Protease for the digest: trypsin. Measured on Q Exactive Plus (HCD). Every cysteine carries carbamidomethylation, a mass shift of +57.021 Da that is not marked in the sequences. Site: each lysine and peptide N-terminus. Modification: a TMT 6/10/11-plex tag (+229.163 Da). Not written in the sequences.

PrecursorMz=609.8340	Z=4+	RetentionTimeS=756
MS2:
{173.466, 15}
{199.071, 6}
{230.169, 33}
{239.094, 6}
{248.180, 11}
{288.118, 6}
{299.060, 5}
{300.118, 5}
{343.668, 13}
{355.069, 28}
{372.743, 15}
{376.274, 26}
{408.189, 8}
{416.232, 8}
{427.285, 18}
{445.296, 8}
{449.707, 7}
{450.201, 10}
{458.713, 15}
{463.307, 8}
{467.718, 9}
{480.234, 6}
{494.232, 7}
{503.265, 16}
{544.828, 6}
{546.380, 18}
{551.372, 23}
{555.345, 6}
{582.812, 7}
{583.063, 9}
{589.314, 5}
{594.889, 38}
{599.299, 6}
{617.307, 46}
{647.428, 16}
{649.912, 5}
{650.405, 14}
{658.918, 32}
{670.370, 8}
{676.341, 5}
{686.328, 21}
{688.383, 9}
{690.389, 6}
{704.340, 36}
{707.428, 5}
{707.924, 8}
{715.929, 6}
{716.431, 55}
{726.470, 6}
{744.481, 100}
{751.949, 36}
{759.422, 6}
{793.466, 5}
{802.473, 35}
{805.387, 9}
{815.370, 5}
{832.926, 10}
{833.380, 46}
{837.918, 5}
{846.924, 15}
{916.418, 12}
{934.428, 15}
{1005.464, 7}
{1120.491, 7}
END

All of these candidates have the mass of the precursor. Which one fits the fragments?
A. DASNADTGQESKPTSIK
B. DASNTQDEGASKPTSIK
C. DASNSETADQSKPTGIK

Answer: C (DASNSETADQSKPTGIK).

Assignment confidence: 0.99
Peak annotations: 230.169 (tag ion), 288.118 (int TAD), 372.743 (y5²⁺), 376.274 (y1), 416.232 (b2), 427.285 (int SK-H2O), 445.296 (int SK), 503.265 (b3), 546.380 (y3), 551.372 (y6²⁺), 589.314 (a4), 594.889 (y7²⁺), 599.299 (b4-H2O), 617.307 (b4), 647.428 (y4), 649.912 (y8-H2O²⁺), 650.405 (y8-NH3²⁺), 658.918 (y8²⁺), 676.341 (a5), 686.328 (b5-H2O), 688.383 (int DQSK), 704.340 (b5), 707.428 (y9-H2O²⁺), 707.924 (y9-NH3²⁺), 716.431 (y9²⁺), 726.470 (y5-H2O), 744.481 (y5), 751.949 (y10²⁺), 793.466 (y11-H2O²⁺), 802.473 (y11²⁺), 805.387 (a6), 815.370 (b6-H2O), 833.380 (b6), 837.918 (b12-H2O²⁺), 846.924 (b12²⁺), 916.418 (b7-H2O), 934.428 (b7), 1005.464 (b8), 1120.491 (b9)